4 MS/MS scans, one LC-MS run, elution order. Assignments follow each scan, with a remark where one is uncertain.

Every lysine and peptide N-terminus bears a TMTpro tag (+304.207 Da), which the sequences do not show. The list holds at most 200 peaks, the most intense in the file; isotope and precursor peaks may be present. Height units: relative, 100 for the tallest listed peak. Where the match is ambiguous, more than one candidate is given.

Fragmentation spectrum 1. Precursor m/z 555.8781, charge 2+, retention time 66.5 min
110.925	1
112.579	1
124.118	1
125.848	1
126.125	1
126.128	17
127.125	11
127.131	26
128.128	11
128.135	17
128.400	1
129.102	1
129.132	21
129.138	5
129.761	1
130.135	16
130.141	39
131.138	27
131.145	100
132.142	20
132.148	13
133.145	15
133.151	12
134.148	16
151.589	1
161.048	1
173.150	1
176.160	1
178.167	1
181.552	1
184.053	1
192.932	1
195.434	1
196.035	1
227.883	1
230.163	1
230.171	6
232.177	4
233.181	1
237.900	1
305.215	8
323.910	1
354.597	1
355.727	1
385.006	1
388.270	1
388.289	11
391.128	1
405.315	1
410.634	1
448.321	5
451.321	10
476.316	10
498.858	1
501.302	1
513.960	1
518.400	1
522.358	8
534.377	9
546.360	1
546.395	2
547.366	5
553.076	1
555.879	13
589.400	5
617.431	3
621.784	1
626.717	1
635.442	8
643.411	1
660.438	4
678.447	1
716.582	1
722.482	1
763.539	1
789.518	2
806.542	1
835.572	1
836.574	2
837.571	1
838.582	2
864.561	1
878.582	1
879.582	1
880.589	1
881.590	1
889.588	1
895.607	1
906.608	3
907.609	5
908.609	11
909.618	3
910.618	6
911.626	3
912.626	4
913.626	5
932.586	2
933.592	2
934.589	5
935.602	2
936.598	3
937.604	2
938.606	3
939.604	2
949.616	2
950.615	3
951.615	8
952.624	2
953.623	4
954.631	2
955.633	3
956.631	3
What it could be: no reliable match

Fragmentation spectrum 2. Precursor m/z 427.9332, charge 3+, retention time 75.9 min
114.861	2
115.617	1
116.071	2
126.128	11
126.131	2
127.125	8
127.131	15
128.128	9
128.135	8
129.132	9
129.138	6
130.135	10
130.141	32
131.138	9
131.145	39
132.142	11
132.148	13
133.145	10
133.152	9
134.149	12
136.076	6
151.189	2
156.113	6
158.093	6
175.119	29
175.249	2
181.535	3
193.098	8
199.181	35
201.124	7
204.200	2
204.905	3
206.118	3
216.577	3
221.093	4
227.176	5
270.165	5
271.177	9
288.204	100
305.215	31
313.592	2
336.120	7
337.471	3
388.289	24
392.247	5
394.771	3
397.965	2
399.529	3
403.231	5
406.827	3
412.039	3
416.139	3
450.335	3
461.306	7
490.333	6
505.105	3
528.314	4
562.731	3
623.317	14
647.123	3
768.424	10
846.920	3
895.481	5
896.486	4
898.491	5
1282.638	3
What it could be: none found

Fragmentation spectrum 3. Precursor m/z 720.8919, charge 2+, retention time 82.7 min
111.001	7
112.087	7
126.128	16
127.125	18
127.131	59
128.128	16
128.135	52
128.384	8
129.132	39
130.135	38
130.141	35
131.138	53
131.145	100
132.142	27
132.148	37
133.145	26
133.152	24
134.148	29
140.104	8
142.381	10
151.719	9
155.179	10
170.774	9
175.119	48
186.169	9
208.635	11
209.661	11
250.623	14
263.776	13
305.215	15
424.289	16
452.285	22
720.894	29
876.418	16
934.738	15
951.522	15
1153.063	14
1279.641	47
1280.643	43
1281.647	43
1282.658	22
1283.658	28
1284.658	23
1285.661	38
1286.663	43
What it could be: {"FIGGSGQVSER": "fairly confident"}
Modifications: only the fixed ones
Precursor mass error: -0.1 ppm
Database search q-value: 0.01
Fragment matches:
* 112.09 = immonium R-NH3
* 126.13 = reporter ion
* 127.13 = reporter ion
* 127.13 = reporter ion
* 128.13 = reporter ion
* 128.14 = reporter ion
* 129.13 = reporter ion
* 130.14 = reporter ion
* 130.14 = reporter ion
* 131.14 = reporter ion
* 131.15 = reporter ion
* 132.14 = reporter ion
* 132.15 = reporter ion
* 133.15 = reporter ion
* 133.15 = reporter ion
* 134.15 = reporter ion
* 175.12 = y1
* 305.22 = whole tag
* 424.29 = a1
* 452.29 = b1
* 720.89 = precursor^2+
* 876.42 = y9
* 951.52 = b7

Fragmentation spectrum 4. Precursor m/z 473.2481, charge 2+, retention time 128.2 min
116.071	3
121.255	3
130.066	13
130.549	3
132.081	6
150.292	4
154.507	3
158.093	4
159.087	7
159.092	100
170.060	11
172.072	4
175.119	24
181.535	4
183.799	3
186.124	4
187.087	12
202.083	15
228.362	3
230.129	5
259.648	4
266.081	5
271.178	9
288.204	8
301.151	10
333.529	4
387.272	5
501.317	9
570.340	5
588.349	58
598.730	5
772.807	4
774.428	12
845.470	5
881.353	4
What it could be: no peptide assigned

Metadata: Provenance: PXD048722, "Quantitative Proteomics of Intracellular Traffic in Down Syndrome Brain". Species of origin: Mus musculus. The study asks whether chronic fluoxetine treatment in young adulthood changes the synaptic proteome of the cerebral cortex in the Ts65Dn Down syndrome mouse model compared with euploid littermates. Male trisomic and euploid mice received fluoxetine or water from 28 to 88 days of age (4 per group), and synaptic fractions were compared by multiplexed quantitative proteomics. Sample conditions: strain: Ts65Dn x B6C3F1 offspring; material: cerebral cortex synaptic fraction; extract: Triton-insoluble synaptic fraction. Digestion of the proteins employed trypsin. Acquisition instrument: Orbitrap Fusion.